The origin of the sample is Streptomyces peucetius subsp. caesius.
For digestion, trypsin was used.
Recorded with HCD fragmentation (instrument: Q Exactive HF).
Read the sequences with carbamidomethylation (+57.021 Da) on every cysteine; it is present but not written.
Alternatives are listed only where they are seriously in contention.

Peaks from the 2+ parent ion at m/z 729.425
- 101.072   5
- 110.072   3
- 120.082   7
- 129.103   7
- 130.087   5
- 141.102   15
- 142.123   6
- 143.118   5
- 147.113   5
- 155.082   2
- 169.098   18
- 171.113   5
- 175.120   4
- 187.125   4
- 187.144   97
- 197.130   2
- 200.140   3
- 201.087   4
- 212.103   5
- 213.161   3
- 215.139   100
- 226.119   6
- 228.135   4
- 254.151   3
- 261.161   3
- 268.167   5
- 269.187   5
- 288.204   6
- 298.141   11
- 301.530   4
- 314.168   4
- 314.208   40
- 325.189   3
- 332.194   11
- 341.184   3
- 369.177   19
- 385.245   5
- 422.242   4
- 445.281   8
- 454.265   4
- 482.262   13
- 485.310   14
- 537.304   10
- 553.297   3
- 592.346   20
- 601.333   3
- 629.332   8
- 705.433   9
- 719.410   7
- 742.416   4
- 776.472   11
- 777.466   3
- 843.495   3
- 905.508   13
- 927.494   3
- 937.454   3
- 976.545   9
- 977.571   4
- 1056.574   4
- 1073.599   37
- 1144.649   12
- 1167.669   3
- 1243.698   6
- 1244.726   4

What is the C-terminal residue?
K, lysine.

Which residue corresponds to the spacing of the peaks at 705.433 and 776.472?
gap=71.039; residue=alanine (A); residue mass=71.037

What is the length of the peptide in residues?
Residues: 14.

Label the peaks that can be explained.
147.113 = y1 +K | 332.194 = y3 +NA | 445.281 = y4 +L | 592.346 = y5 +F | 705.433 = y6 +I | 776.472 = y7 +A | 905.508 = y8 +E | 976.545 = y9 +A | 1073.599 = y10 +P | 537.304 = y10²⁺ | 1144.649 = y11 +A | 1243.698 = y12 +V | 215.139 = b2 +TL | 314.208 = b3 +V | 385.245 = b4 +A | 129.103 = y1-H2O | 130.087 = y1-NH3 | 200.140 = y2-H2O | 1056.574 = y10-NH3 | 197.130 = b2-H2O | 187.144 = a2 | 141.102 = int(AP-CO) | 143.118 = int(VA-CO) | 169.098 = int(AP) | 171.113 = int(VA) | 201.087 = int(AE) | 213.161 = int(LV) | 228.135 = int(LN) | 261.161 = int(IF) | 268.167 = int(VAP) | 298.141 = int(PAE) | 369.177 = int(APAE) | 482.262 = int(PAEAI) | 629.332 = int(PAEAIF) | 120.082 = immonium F

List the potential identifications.
TLVAPAEAIFLNAK
Est. probability: 0.99

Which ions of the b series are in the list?
b2, b3 and b4.

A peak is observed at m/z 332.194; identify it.
Ion y3 is the peak at m/z 332.194: the last 3 residues (NAK), charge 1+.